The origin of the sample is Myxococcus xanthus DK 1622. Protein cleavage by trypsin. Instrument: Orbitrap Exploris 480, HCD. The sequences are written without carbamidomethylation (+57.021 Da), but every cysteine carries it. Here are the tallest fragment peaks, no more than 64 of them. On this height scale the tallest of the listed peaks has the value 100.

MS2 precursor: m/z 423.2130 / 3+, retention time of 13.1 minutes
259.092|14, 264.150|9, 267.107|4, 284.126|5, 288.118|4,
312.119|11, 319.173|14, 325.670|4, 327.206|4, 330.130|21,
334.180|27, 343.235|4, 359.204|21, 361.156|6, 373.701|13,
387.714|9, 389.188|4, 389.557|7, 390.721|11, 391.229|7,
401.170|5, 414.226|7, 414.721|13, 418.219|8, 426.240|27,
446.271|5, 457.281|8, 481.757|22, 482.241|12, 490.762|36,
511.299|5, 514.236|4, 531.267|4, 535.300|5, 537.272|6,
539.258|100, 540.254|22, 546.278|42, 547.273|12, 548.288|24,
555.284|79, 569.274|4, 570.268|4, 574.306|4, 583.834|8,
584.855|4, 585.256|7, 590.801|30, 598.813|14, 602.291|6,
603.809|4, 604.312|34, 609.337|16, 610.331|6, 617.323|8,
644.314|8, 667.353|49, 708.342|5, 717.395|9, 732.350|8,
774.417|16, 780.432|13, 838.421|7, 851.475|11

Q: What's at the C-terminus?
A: Arginine, i.e. R.

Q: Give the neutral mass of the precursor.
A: Neutral mass: 1266.617 Da; formula: (m/z − 1.00728) × 3.

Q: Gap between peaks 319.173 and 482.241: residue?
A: Gap of 163.068 observed, consistent with residue mass 163.063 for tyrosine (Y).

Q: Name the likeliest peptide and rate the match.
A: SAEEALKGYSGR (near certain, 99%)

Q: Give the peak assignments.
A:
259.092 → int EE
288.118 → b3
312.119 → int AEE-H2O
319.173 → y3
325.670 → y6-NH3++
330.130 → int AEE
334.180 → y6++
390.721 → y7++
401.170 → int AEEA
426.240 → y8++
481.757 → y9-H2O++
482.241 → y4
490.762 → y9++
539.258 → y5
546.278 → y10-H2O++
555.284 → y10++
590.801 → y11++
667.353 → y6
780.432 → y7
851.475 → y8

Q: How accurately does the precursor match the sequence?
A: Against the calculated m/z of 423.2141, the error is -2.6 ppm.

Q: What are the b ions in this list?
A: b3.

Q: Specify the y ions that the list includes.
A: y3, y4, y5, y6, y7, y8, y9, y10 and y11.